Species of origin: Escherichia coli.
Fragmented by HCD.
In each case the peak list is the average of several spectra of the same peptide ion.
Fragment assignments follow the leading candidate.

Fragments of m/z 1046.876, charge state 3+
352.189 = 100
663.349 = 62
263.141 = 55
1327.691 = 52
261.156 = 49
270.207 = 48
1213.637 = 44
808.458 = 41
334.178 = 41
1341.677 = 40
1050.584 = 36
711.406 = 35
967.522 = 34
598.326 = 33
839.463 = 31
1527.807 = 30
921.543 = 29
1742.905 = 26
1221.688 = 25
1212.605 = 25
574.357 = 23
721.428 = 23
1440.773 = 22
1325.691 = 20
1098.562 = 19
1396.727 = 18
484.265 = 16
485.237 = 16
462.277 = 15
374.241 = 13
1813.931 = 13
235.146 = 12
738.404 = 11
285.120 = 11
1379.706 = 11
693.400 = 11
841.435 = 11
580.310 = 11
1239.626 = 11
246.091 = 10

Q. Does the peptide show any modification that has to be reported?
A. No reportable modification.

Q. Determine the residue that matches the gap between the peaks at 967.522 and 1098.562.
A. Subtraction gives 131.040, which matches the residue mass of methionine (M) (131.040).

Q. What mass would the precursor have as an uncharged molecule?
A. Taking the proton mass 1.00728 off the m/z and then multiplying by 3 gives 3137.606 Da.

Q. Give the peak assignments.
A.
- y2, 261.16
- y3, 374.24
- y5, 574.36
- y6, 721.43
- y7, 808.46
- y8, 921.54
- y9, 1050.58
- y10, 1213.64
- y11, 1327.69
- y12, 1440.77
- y13, 1527.81
- y15, 1742.91
- y16, 1813.93
- b6, 485.24
- b7, 598.33
- b8, 711.41
- b9, 839.46
- b10, 967.52
- b11, 1098.56
- b12, 1212.61
- b13, 1325.69
- b14, 1396.73
- b7-H2O, 580.31
- b8-H2O, 693.40
- b14-NH3, 1379.71
- MN internal, 246.09

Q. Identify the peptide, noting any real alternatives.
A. TPASGALLQQMNLASQSLNYELSFISINK
Certainty: 0.99

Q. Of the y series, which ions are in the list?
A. y2, y3, y5, y6, y7, y8, y9, y10, y11, y12, y13, y15 and y16.